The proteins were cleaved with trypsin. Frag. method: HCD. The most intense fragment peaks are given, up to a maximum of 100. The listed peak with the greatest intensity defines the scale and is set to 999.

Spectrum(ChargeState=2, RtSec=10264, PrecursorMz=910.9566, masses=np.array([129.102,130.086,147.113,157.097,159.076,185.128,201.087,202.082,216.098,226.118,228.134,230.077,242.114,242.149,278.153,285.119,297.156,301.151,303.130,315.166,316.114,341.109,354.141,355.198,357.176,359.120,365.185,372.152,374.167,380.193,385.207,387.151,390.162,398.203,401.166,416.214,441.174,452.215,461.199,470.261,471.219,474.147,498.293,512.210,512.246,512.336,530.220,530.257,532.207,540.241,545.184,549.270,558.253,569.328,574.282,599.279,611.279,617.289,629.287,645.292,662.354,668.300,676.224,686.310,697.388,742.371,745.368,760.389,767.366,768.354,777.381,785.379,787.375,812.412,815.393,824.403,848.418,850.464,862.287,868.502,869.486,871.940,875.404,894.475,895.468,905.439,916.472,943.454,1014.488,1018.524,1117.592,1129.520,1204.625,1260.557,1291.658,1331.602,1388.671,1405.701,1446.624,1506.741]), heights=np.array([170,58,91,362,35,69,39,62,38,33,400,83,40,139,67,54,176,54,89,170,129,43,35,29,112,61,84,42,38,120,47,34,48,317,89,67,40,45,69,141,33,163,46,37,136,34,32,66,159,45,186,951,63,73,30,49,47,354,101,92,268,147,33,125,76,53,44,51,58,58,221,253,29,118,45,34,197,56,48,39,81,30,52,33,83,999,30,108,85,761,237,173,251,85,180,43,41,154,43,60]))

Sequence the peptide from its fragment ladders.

The 2+ precursor at m/z 910.9566 corresponds to a neutral mass of 1819.899 Da.

y ions in order from the C-terminus, measured from water plus a proton (19.018):
y1 147.113: +128.095 = K
y2 278.153: +131.040 = M
y3 365.185: +87.032 = S
y4 452.215: +87.030 = S
y5 549.270: +97.055 = P
y6 662.354: +113.084 = L/I
y7 777.381: +115.027 = D
y8 848.418: +71.037 = A
y9 905.439: +57.021 = G
y10 1018.524: +113.085 = L/I
y11 1117.592: +99.068 = V
y12 1204.625: +87.033 = S
y13 1291.658: +87.033 = S
y14 1405.701: +114.043 = N
y15 1506.741: +101.040 = T
Interval from the last y ion to the full peptide (MH+): 314.16 = perhaps K + W (order unknown)

b fragments, read from the N-terminus, starting with one proton (1.007):
b? 157.097: +156.090 = perhaps R, or G + V (order unknown)
b? 228.134: +71.037 = A
b? 315.166: +87.032 = S
b? 416.214: +101.048 = T
b? 530.257: +114.043 = N
b? 617.289: +87.032 = S
b? 916.472: +299.183 = perhaps L/I + W (order unknown)

From these steps alone: <156.090>ASTNSSVLGADLPSSMK. I and L are not distinguished.

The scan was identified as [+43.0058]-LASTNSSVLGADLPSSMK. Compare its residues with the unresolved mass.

- [+43.0058]-L: calculated 156.090, observed 156.090
Its calculated mass is 1819.899 Da, and the precursor gives 1819.899.

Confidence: confident
Fragment assignments: a1 = 129.102 | y1-NH3 = 130.086 | y1 = 147.113 | b1 = 157.097 | internal AS = 159.076 | internal NS = 202.082 | internal TN = 216.098 | b2 = 228.134 | internal LGA = 242.149 | y2 = 278.153 | internal STN-H2O = 285.119 | b3-H2O = 297.156 | internal STN = 303.130 | b3 = 315.166 | internal LGAD = 357.176 | y3 = 365.185 | internal ASTN = 374.167 | internal LPSS = 385.207 | internal STNS = 390.162 | b4-H2O = 398.203 | b4 = 416.214 | y4 = 452.215 | b5-H2O = 512.246 | b5 = 530.257 | y5 = 549.270 | b6-H2O = 599.279 | b6 = 617.289 | y6 = 662.354 | b7-H2O = 686.310 | y15-NH3++ = 745.368 | y7 = 777.381 | b8-H2O = 785.379 | y17-NH3++ = 824.403 | y8 = 848.418 | y9 = 905.439 | b9 = 916.472 | y10 = 1018.524 | y11 = 1117.592 | y12 = 1204.625 | y13 = 1291.658 | y14-NH3 = 1388.671 | y14 = 1405.701 | y15 = 1506.741